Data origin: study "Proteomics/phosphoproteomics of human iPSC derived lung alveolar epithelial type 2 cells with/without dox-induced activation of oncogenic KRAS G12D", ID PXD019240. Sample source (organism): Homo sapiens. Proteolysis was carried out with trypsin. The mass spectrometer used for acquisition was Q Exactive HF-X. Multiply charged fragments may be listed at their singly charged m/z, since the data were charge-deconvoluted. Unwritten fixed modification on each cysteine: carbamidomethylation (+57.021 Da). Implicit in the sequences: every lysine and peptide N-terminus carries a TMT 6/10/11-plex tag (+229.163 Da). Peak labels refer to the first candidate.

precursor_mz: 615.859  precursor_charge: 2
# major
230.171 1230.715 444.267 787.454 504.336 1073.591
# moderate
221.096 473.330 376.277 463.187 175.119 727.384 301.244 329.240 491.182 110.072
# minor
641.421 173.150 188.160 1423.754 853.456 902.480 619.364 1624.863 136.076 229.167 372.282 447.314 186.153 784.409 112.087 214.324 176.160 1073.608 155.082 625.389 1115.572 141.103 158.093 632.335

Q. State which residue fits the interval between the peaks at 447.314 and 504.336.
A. The gap comes to 57.022. The residue that fits is glycine (G), residue mass 57.021.

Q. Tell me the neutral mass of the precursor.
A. Taking the proton mass 1.00728 off the m/z and then multiplying by 2 gives 1229.703 Da.

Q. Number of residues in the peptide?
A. The peptide is 8 residues long.

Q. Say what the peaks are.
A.
m/z 376.277: y1 +K
m/z 447.314: y2 +A
m/z 504.336: y3 +G
m/z 619.364: y4 +D
m/z 787.454: y6 +PA
m/z 902.480: y7 +D
m/z 329.240: b1 +V
m/z 444.267: b2 +D
m/z 727.384: b5 +PAD
m/z 784.409: b6 +G
m/z 301.244: a1
m/z 1230.715: precursor
m/z 230.171: cleaved tag

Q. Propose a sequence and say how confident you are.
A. VDPADGAK
How sure: 0.99
Alternative assignments: -

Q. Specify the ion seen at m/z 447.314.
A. m/z 447.314 is identified as y2, representing the last 2 residues (AK), charge 1+.

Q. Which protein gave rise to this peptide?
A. Ankyrin repeat domain-containing protein SOWAHC (SOWAHC, Q53LP3), residues 68 to 75.